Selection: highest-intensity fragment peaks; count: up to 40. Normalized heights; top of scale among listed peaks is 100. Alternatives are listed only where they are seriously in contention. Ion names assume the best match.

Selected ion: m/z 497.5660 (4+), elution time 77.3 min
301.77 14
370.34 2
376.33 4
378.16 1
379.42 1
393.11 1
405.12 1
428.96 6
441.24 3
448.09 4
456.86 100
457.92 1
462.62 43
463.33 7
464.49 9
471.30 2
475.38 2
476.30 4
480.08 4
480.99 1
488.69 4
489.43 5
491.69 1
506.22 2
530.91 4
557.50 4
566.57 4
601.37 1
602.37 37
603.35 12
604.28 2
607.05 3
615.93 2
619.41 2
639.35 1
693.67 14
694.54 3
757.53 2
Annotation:
| m/z | ion |
|---|---|
| 301.77 | y3^2 |
| 376.33 | y1 |
| 428.96 | b6^2 |
| 464.49 | b7^2 |
| 530.91 | y5^2 |
| 566.57 | y6^2 |
| 602.37 | y3 |
| 603.35 | y3 iso1 |
| 693.67 | b9^2 |
| 757.53 | b5 |
Best match: [+229.1629]-AEITLVATK[+229.1629]PEK[+229.1629], probability 99%
Mods: a TMT 6/10/11-plex tag on the N-terminus, a TMT 6/10/11-plex tag on K9 and a TMT 6/10/11-plex tag on K12 | Error: +0.8 ppm | Matched intensity: 34% | Protein match: Coatomer subunit gamma-2 (COPG2, Q9UBF2) | Position in protein: 591-602 | Taxon: Homo sapiens | Stretches of unproven order: A1-L5, T8-K9, P10-E11

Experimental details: This one is from Homo sapiens. The sample: fraction: 17. Cleaved with trypsin. Spectra were recorded on Orbitrap Fusion Lumos using CID fragmentation. Fragments were measured at unit resolution, so match them within 0.5 m/z.